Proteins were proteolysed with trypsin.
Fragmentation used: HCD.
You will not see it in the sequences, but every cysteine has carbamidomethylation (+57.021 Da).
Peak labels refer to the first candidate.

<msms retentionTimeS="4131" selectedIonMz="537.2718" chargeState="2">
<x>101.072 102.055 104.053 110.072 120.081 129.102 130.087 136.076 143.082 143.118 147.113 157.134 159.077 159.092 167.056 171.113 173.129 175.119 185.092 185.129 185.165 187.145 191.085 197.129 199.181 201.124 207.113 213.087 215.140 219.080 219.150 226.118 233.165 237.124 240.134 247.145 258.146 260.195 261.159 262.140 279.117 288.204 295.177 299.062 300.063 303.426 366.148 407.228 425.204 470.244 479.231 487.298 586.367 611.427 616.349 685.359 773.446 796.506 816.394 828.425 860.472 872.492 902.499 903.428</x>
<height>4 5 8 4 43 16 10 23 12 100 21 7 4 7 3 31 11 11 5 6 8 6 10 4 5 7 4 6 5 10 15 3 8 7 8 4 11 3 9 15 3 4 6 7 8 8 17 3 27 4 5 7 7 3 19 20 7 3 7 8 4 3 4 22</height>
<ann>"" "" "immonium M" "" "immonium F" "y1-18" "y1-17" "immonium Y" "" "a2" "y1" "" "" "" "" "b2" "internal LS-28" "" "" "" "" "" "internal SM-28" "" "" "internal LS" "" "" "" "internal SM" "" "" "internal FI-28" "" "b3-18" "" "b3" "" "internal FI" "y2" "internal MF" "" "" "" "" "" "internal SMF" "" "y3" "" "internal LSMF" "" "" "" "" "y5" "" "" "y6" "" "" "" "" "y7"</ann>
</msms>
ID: GLSMFIYDK
Posterior probability: 99%
Mods: none | Calculated monoisotopic mass: 1072.5263 Da | Error: +2.5 ppm | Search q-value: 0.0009 | Precursor neutral mass: 1072.529 Da | Order not shown by the fragments: G1-L2, F5-I6